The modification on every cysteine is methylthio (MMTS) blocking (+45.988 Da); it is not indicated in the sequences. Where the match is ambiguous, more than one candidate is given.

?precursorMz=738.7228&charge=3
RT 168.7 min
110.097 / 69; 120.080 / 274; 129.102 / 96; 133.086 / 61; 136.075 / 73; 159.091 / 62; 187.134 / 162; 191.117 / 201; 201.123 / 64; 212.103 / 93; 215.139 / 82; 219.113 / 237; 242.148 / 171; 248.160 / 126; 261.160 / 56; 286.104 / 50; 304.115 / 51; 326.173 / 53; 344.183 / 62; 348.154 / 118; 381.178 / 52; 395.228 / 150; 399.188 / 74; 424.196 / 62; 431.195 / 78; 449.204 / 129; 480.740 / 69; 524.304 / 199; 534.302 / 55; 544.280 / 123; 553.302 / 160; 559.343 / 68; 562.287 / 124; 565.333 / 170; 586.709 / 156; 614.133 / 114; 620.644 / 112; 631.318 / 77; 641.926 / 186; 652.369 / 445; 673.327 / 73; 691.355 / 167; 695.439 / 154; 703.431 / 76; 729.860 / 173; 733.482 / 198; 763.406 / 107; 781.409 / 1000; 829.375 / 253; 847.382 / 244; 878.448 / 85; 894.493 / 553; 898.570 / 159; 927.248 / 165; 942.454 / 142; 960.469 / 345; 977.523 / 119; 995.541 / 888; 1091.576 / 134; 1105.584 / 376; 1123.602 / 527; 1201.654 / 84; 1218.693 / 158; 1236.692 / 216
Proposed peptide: FAETLESSIIQTIESGLFTK, confident
PTMs: none
Calculated mass: 2213.1467 Da
Explained intensity: 68%
Bonds covered: 13 of 19
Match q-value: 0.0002
Precursor neutral mass: 2213.147 Da
Residues the ladder does not order: F1-A2, E6-I9, G16-L17, T19-K20
Peaks accounted for:
- 120.080: immonium F
- 129.102: y1-H2O
- 191.117: a2
- 201.123: internal-SI
- 215.139: internal-TL
- 219.113: b2
- 242.148: internal-IQ
- 248.160: y2
- 261.160: internal-LF
- 286.104: internal-ESS-H2O
- 304.115: internal-ESS
- 326.173: internal-ETL-H2O
- 344.183: internal-ETL
- 348.154: b3
- 395.228: y3
- 431.195: b4-H2O
- 449.204: b4
- 544.280: b5-H2O
- 553.302: y10-H2O 2+
- 562.287: b5
- 565.333: y5
- 652.369: y6
- 673.327: b6-H2O
- 763.406: y7-H2O
- 781.409: y7
- 847.382: b8-H2O
- 894.493: y8
- 960.469: b9-H2O
- 977.523: y9-H2O
- 995.541: y9
- 1091.576: b10
- 1105.584: y10-H2O
- 1123.602: y10
- 1236.692: y11

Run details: The sample was taken from Paramecium triaurelia. The sample: strain: 51; material: whole cells; time: about 1.5 h before onset of autogamy; extract: anti-FLAG immunoprecipitation. Proteolytic enzyme: trypsin. Data acquired on LTQ Orbitrap Elite.